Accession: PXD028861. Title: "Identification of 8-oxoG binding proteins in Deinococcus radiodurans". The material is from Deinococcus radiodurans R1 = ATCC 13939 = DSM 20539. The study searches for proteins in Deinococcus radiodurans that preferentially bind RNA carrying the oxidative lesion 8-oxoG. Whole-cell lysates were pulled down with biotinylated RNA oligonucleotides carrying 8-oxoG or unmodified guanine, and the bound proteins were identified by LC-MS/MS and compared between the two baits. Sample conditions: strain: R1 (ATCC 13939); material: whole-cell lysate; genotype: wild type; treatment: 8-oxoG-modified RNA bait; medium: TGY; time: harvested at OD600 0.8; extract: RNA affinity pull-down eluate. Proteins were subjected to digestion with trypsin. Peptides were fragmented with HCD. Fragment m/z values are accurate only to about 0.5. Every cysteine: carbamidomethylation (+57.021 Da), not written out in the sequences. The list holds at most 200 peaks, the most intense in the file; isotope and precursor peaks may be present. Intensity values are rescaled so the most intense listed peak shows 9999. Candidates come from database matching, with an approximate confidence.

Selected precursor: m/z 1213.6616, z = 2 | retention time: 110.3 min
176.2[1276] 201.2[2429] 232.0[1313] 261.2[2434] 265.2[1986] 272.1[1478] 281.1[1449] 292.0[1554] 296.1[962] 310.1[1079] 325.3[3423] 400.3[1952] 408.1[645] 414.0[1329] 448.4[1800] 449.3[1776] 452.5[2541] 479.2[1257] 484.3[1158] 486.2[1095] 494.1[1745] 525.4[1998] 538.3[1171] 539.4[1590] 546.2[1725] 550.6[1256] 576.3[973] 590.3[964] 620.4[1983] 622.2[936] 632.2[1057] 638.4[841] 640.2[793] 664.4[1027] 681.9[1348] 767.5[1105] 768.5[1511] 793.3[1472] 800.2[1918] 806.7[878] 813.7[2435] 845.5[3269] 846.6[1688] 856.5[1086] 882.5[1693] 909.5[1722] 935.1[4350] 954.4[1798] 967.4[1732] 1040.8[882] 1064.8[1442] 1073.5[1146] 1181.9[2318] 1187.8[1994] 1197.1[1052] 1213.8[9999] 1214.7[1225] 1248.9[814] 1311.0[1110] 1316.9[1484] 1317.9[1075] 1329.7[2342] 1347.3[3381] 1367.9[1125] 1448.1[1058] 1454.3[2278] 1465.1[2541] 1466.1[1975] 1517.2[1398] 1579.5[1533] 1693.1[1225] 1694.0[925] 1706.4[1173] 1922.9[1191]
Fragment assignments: 1465.1 (y14), 813.7 (y7), 1181.9 (y11), 1466.1 (y14 isotope), 400.3 (y3), 1316.9 (b14), 1064.8 (y21++), 1693.1 (y16), 1367.9 (y13), 1311.0 (y12), 1317.9 (b14 isotope), 1694.0 (y16 isotope)
Peptide: QGLPAGPINNPGEAALLSIVNPQR - 90%
PTMs: none
Chemical formula: C106H176N32O33
Calculated mass: 2425.3078 Da
Precursor mass error: +0.4 ppm
Intensity explained: 16%
Bonds covered: 9 of 23
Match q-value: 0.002
Source protein: Endolytic murein transglycosylase (mltG, Q9RRE0)
Protein's organism: Deinococcus radiodurans
Order taken from the database: Q1-L3, P4-I8, A15-L17, S18-N21, P22-R24